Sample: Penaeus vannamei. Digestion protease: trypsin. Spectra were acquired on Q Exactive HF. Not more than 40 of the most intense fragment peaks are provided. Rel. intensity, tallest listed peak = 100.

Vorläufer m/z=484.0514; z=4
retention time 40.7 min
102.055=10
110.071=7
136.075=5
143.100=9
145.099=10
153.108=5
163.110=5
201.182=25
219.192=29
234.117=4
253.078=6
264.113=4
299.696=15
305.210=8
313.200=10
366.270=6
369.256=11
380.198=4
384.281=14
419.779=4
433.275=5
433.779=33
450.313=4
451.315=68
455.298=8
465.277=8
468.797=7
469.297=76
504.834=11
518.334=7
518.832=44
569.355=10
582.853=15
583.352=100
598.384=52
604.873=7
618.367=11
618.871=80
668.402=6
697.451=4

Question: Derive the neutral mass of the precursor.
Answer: A neutral mass of 1932.176 Da follows from (m/z − 1.00728) × 4.

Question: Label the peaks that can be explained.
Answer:
ion	m/z
immonium E	102.055
y2 2+	299.696
tag ion	305.210
b1 2+	369.256
b2 2+	433.779
y1	451.315
b3 2+	469.297
b4 2+	518.832
b5 2+	583.352
y2	598.384
b6 2+	618.871
b7 2+	668.402
y3	697.451

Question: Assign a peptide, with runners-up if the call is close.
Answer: {"(itraq8)-K(itraq8)EAVEAVFK(itraq8)": "very strong, 99%"}

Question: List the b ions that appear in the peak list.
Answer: b1, b2, b3, b4, b5, b6 and b7.

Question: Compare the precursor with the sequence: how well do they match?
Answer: The error is -2.4 ppm relative to the theoretical m/z of 484.0526.

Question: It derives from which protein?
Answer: Crustacean calcium-binding protein 23 (C7M84_003730, A0A3R7QTG8), residues 321 to 329.

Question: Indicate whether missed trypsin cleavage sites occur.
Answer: Cleavage was missed after K1, for a total of 1.